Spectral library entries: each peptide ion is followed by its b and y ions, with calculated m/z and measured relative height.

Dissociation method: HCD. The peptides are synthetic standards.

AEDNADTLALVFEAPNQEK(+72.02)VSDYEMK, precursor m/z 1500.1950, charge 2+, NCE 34
147.113	13	y1
201.087	11	b2
278.153	34	y2
316.114	10	b3
407.196	10	y3
430.157	18	b4
501.194	28	b5
570.259	42	y4
616.221	19	b6
685.286	22	y5
717.269	20	b7
772.318	100	y6
830.353	36	b8
871.387	47	y7
901.390	41	b9
1014.474	15	b10
1071.503	42	y8
1200.545	18	y9
1328.604	9	y10
1442.647	9	y11
1539.700	88	y12
1610.737	29	y13
1739.779	13	y14
1886.848	27	y15
1985.916	7	y16

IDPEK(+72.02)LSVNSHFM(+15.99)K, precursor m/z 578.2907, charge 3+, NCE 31
147.113	19	y1
229.118	64	b2
289.641	3	y4^2
294.148	18	y2
326.171	1	b3
328.169	2	b5^2
333.157	7	y5^2
390.179	10	y6^2
428.227	12	b7^2
439.713	5	y7^2
441.217	20	y3
483.229	8	y8^2
539.771	12	y9^2
578.298	100	b10^2
639.829	18	y10^2
655.330	9	b5
665.308	11	y5
704.350	11	y11^2
720.362	2	b12^2
752.877	51	y12^2
768.414	7	b6
779.350	25	y6
810.390	6	y13^2
855.446	2	b7
878.419	5	y7
954.514	1	b8
965.451	33	y8
1078.535	20	y9
1278.651	10	y10
1407.694	1	y11

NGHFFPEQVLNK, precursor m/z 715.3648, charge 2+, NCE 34
147.113	100	y1
261.156	68	y2
309.131	83	b3
374.240	26	y3
414.235	6	y7^2
415.185	17	b7^2
456.199	53	b4
473.308	18	y4
479.214	11	b8^2
601.367	8	y5
603.267	49	b5
629.833	15	y10^2
658.343	23	y11^2
827.462	68	y7
829.363	6	b7
957.421	20	b8
974.531	49	y8
1056.490	19	b9
1121.599	26	y9
1169.574	7	b10

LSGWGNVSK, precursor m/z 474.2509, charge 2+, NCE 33
147.113	13	y1
201.123	32	b2
234.145	27	y2
258.145	4	b3
333.213	15	y3
345.682	3	y6^2
444.224	2	b4
447.256	10	y4
504.278	58	y5
690.357	21	y6
747.378	88	y7
834.410	100	y8

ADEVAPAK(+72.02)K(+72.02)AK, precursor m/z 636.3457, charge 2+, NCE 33
147.113	6	y1
187.071	27	b2
218.150	2	y2
316.114	44	b3
345.213	1	y5^2
393.740	17	y6^2
415.182	13	b4
418.266	11	y3
429.258	3	y7^2
486.219	3	b5
618.382	10	y4
689.419	6	y5
786.472	100	y6
857.509	50	y7
956.578	9	y8
1085.620	3	y9